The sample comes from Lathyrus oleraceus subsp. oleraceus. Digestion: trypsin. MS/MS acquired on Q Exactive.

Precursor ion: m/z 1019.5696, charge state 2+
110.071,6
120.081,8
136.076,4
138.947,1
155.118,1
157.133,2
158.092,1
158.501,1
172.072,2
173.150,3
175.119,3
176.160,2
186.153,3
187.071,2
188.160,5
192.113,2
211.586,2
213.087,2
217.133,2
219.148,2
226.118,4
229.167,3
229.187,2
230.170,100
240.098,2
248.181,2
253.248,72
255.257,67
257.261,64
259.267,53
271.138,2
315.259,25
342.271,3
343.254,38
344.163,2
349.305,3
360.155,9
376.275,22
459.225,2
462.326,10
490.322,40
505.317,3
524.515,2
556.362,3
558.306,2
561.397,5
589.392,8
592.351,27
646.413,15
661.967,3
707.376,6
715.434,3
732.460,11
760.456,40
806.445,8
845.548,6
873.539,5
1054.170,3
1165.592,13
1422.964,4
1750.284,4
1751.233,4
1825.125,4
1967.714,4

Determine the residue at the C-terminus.
That is lysine (K).

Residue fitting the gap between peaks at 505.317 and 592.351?
The spacing of 87.034 matches serine (S), whose residue mass is 87.032.

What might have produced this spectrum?
(+229.16)-IFVGNLPFDVDSEK(+229.16) (very strong)

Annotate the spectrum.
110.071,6 n/a
120.081,8 imm. F
136.076,4 n/a
138.947,1 n/a
155.118,1 n/a
157.133,2 n/a
158.092,1 n/a
158.501,1 n/a
172.072,2 n/a
173.150,3 n/a
175.119,3 n/a
176.160,2 n/a
186.153,3 n/a
187.071,2 n/a
188.160,5 n/a
192.113,2 n/a
211.586,2 n/a
213.087,2 n/a
217.133,2 n/a
219.148,2 n/a
226.118,4 n/a
229.167,3 n/a
229.187,2 n/a
230.170,100 cleaved tag
240.098,2 n/a
248.181,2 n/a
253.248,72 n/a
255.257,67 n/a
257.261,64 n/a
259.267,53 n/a
271.138,2 VGN internal
315.259,25 a1
342.271,3 n/a
343.254,38 b1
344.163,2 n/a
349.305,3 n/a
360.155,9 PFD internal
376.275,22 y1
459.225,2 PFDV internal
462.326,10 a2
490.322,40 b2
505.317,3 y2
524.515,2 n/a
556.362,3 n/a
558.306,2 n/a
561.397,5 a3
589.392,8 b3
592.351,27 y3
646.413,15 b4
661.967,3 n/a
707.376,6 y4
715.434,3 n/a
732.460,11 a5
760.456,40 b5
806.445,8 y5
845.548,6 a6
873.539,5 b6
1054.170,3 n/a
1165.592,13 y8
1422.964,4 n/a
1750.284,4 n/a
1751.233,4 n/a
1825.125,4 n/a
1967.714,4 n/a

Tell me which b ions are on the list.
b1, b2, b3, b4, b5 and b6.